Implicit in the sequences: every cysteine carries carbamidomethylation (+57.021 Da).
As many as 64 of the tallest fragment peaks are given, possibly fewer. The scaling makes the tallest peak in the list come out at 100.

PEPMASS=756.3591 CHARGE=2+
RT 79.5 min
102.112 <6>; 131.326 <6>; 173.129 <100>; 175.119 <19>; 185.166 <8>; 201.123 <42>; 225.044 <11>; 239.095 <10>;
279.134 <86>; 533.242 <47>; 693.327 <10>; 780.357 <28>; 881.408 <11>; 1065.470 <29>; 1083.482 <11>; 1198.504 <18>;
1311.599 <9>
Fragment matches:
173.129  a2
175.119  y1
201.123  b2
533.242  y8-H2O²⁺
693.327  y5
780.357  y6
881.408  y7
1065.470  y8-H2O
1083.482  y8
1198.504  y9
1311.599  y10
Candidate: SILDW(ox)TSFNQER 90%
Mods: oxidation on W5; Elemental formula: C66H98N18O23; Theoretical neutral mass: 1510.7052 Da; Precursor mass error: -1.0 ppm; Explained intensity: 72%; Cleavages seen: 7 of 11; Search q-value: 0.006; From protein: Alpha-galactosidase A (GLA, P06280); Position in protein: 241-252; Organism: Homo sapiens; Neutral mass: 1510.704 Da; Residues whose order the peaks leave open: S1-I2, F8-E11

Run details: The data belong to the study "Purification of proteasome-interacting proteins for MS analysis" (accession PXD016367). Species sampled: Homo sapiens. The enzyme used for digestion was trypsin. Instrument = Q Exactive; fragmentation = HCD.